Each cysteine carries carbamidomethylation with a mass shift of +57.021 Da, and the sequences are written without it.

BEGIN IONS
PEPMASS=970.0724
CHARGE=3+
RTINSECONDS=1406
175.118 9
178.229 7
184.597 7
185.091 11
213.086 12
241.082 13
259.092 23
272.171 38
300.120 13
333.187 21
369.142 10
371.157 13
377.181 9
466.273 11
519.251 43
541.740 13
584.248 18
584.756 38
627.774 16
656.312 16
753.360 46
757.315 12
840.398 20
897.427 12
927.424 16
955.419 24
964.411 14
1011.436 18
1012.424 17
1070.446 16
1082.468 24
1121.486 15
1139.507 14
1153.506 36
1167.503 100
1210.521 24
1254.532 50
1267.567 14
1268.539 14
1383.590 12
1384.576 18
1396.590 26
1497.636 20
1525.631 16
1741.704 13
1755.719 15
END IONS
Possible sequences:
- SPEGPREEEAAGGEEESPDS[+27.9949]SPHGEASR (likely, 80%)
- SPEGPREEEAAGGEEESPDSS[+27.9949]PHGEASR (unlikely, 5%)
- none of these (unlikely, 15%)
Too few site-determining ions to place the modification firmly.
Protein: Chloride intracellular channel protein 6 (CLIC6, Q96NY7)
Residues: 377-404
Measured neutral mass: 2907.195 Da
Matched peaks under the best match: 175.118 is y1; 185.091 is b2; 213.086 is int PD; 241.082 is int EE-H2O; 259.092 is int EE; 300.120 is int SPD; 333.187 is y3; 371.157 is b4; 377.181 is b7 2+; 519.251 is y5; 541.740 is b10 2+; 584.248 is y11 2+; 627.774 is y12 2+; 656.312 is y6; 753.360 is b7; 840.398 is y8; 955.419 is y9; 964.411 is precursor-NH3 3+; 1011.436 is b9; 1070.446 is y10; 1082.468 is b10; 1153.506 is b11; 1167.503 is y11; 1210.521 is b12; 1254.532 is y12; 1267.567 is b13; 1383.590 is y13; 1396.590 is b14; 1497.636 is a15; 1525.631 is b15; 1741.704 is b17; 1755.719 is y17

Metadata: Biological source: Homo sapiens. Sample conditions: material: retinal pigment epithelium, organelle-enriched fraction; clinical group: early AMD (Minnesota Grading System stage 2). The protease used was trypsin. The experiment used Orbitrap Fusion Lumos as its mass spectrometer.